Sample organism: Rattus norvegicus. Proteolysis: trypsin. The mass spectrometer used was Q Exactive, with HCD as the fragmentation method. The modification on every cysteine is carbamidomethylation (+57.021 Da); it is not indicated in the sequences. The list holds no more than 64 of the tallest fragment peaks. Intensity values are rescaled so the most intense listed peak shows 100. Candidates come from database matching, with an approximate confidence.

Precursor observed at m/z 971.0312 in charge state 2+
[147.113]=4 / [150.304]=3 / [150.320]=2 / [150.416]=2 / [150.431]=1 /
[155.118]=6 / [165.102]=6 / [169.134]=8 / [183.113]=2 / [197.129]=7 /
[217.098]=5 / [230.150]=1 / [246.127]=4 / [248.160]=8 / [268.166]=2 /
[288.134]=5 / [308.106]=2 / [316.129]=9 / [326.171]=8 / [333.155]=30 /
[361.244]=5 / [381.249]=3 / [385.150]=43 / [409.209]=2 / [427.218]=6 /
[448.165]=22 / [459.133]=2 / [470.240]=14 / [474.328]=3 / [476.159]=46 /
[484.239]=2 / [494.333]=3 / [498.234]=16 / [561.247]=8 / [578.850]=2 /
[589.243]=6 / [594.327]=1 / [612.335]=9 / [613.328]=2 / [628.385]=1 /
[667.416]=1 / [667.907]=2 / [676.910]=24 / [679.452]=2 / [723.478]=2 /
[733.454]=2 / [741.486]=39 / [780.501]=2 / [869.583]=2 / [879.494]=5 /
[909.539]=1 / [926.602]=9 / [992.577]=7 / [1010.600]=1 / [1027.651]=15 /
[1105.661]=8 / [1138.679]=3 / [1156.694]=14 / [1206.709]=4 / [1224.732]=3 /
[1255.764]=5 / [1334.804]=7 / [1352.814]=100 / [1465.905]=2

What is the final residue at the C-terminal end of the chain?
It is lysine (K).

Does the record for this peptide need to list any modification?
Yes, the peptide bears cyclisation to pyroglutamate on the N-terminus.

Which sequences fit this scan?
(pyro)-QGFCIPVETGKPGLLLTK
Certainty: 0.99
Could also be: -

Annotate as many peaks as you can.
{"147.113": "y1+", "169.134": "internal PV-CO", "197.129": "internal PV", "230.150": "y2-H2O+", "248.160": "y2+", "268.166": "internal PGL", "288.134": "a3+", "308.106": "internal FC", "316.129": "b3+", "326.171": "internal PVE", "361.244": "y3+", "381.249": "internal PGLL", "427.218": "internal PVET", "448.165": "a4+", "459.133": "b4-NH3+", "470.240": "internal CIPV", "474.328": "y4+", "476.159": "b4+", "484.239": "internal PVETG", "494.333": "internal PGLLL", "561.247": "a5+", "578.850": "y11++", "589.243": "b5+", "612.335": "internal PVETGK", "628.385": "y12++", "667.907": "y13-H2O++", "676.910": "y13++", "723.478": "y7-H2O+", "733.454": "y14++", "741.486": "y7+", "869.583": "y8+", "926.602": "y9+", "1027.651": "y10+", "1138.679": "y11-H2O+", "1156.694": "y11+", "1255.764": "y12+", "1334.804": "y13-H2O+", "1352.814": "y13+", "1465.905": "y14+"}

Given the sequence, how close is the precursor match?
Compared with the calculated m/z (971.0293), the error amounts to +1.9 ppm.